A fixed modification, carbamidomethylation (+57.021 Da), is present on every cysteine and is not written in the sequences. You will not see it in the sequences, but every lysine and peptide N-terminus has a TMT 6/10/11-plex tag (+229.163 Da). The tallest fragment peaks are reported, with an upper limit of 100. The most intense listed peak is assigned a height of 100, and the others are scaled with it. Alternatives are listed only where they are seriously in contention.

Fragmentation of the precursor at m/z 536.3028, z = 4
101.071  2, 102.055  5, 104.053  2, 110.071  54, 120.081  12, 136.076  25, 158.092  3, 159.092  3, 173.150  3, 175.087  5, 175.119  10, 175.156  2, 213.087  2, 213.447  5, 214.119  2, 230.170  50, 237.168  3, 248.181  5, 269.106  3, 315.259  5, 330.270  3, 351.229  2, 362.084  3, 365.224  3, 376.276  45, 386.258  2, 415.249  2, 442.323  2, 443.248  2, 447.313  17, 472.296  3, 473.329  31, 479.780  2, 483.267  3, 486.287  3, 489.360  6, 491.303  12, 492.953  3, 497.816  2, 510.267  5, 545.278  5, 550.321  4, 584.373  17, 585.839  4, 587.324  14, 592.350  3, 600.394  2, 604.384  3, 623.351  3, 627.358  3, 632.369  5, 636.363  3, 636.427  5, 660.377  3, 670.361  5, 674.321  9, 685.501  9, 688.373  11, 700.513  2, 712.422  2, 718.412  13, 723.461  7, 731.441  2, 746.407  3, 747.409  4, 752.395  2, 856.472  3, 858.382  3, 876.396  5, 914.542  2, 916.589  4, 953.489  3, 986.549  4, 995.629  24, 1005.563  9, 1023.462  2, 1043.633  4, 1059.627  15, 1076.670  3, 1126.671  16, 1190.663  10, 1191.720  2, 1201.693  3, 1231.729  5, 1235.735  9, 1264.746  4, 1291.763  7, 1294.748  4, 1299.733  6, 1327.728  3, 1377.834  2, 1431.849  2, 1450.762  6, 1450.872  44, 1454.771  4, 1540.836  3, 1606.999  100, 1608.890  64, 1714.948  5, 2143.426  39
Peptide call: LEDTYTNKDLDK [very strong]
PTMs: only the fixed ones
Precursor mass error: -0.2 ppm
Explained intensity: 21%
Backbone bonds with an ion: 8 of 11
Residues the ladder does not order: L1-E2, T6-N7, K8-D9
Matched peaks:
| m/z | ion |
|---|---|
| 102.055 | E immonium |
| 136.076 | Y immonium |
| 230.170 | whole tag |
| 315.259 | a1+ |
| 376.276 | y1+ |
| 472.296 | b2+ |
| 491.303 | y2+ |
| 587.324 | b3+ |
| 604.384 | y3+ |
| 660.377 | a4+ |
| 670.361 | b4-H2O+ |
| 688.373 | b4+ |
| 1076.670 | y5+ |
| 1291.763 | y7+ |

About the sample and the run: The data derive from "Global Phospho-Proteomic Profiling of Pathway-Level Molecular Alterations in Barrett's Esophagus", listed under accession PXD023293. Origin (species): Homo sapiens. Sample conditions: material: esophageal biopsy; multiplexed: Barrett's esophagus, paired adjacent normal and non-Barrett's control biopsies. For digestion, trypsin was used. Data were collected on Q Exactive HF-X. Fragment m/z values are singly charged equivalents where a charge could be assigned, and as recorded otherwise.